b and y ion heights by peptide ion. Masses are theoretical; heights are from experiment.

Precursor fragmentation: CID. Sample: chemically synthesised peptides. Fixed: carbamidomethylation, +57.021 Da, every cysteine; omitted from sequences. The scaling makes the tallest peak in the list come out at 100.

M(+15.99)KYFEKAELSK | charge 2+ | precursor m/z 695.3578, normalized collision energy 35
[234.1448, 12] y(2)
[274.1579, 1] y(5) 2+
[276.1376, 21] b(2)
[338.2054, 1] y(6) 2+
[347.2289, 19] y(3)
[358.1596, 6] b(5) 2+
[422.2071, 3] b(6) 2+
[439.2010, 29] b(3)
[476.2609, 10] y(8) 2+
[476.2715, 10] y(4)
[522.2469, 5] b(8) 2+
[547.3086, 22] y(5)
[557.7926, 18] y(9) 2+
[578.7890, 7] b(9) 2+
[586.2694, 12] b(4)
[622.3050, 19] b(10) 2+
[675.4036, 32] y(6)
[715.3120, 16] b(5)
[804.4462, 29] y(7)
[843.4069, 9] b(6)
[914.4440, 5] b(7)
[951.5146, 93] y(8)
[1043.4867, 21] b(8)
[1114.5779, 100] y(9)
[1156.5707, 24] b(9)
[1242.6729, 3] y(10)
[1243.6028, 12] b(10)

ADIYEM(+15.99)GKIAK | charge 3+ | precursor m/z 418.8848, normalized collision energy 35
[147.1128, 1] y(1)
[166.1206, 1] y(3) 2+
[187.0713, 10] b(2)
[218.1499, 1] y(2)
[230.1681, 1] y(4) 2+
[258.6788, 1] y(5) 2+
[300.1554, 5] b(3)
[331.2340, 1] y(3)
[332.1965, 1] y(6) 2+
[396.7178, 22] y(7) 2+
[462.7102, 1] b(8) 2+
[463.2187, 1] b(4)
[478.2495, 40] y(8) 2+
[516.3504, 1] y(5)
[519.2523, 1] b(9) 2+
[534.7916, 100] y(9) 2+
[554.7708, 1] b(10) 2+
[592.2613, 13] b(5)
[592.3050, 13] y(10) 2+
[663.3858, 1] y(6)
[739.2967, 1] b(6)
[792.4284, 1] y(7)
[796.3182, 1] b(7)
[924.4131, 1] b(8)

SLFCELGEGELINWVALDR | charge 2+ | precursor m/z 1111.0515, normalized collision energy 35
[348.1918, 7] b(3)
[403.2299, 16] y(3)
[474.2671, 34] y(4)
[573.3355, 52] y(5)
[759.4148, 32] y(6)
[807.3705, 14] b(7)
[873.4577, 77] y(7)
[937.4593, 12] y(16) 2+
[986.5418, 61] y(8)
[993.4346, 46] b(9)
[1099.6259, 36] y(9)
[1122.4772, 6] b(10)
[1228.6685, 21] y(10)
[1235.5613, 18] b(11)
[1285.6899, 100] y(11)
[1414.7325, 47] y(12)
[1471.7540, 19] y(13)
[1584.8380, 28] y(14)
[1648.7676, 5] b(14)
[1747.8359, 15] b(15)
[1931.9572, 8] b(17)

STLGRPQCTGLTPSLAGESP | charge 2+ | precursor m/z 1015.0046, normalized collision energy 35
[359.1925, 1] b(4)
[389.1667, 1] y(4)
[460.2038, 5] y(5)
[515.2936, 9] b(5)
[529.7560, 1] b(10) 2+
[573.2878, 4] y(6)
[586.2980, 1] b(11) 2+
[612.3464, 1] b(6)
[660.3199, 9] y(7)
[685.3483, 1] b(13) 2+
[740.4050, 8] b(7)
[757.3727, 86] y(8)
[785.4063, 7] b(15) 2+
[820.9249, 17] b(16) 2+
[858.4203, 24] y(9)
[864.4227, 11] y(17) 2+
[900.4356, 53] b(8)
[913.9569, 51] b(18) 2+
[957.4729, 88] b(19) 2+
[971.4886, 9] y(19) 2+
[971.5044, 9] y(10)
[1001.4833, 6] b(9)
[1028.5259, 2] y(11)
[1058.5048, 2] b(10)
[1129.5735, 2] y(12)
[1171.5889, 29] b(11)
[1272.6365, 100] b(12)
[1289.6042, 2] y(13)
[1369.6892, 1] b(13)
[1456.7213, 2] b(14)
[1514.7156, 8] y(15)
[1569.8053, 7] b(15)
[1640.8424, 6] b(16)
[1697.8639, 1] b(17)
[1727.8381, 1] y(17)
[1826.9065, 1] b(18)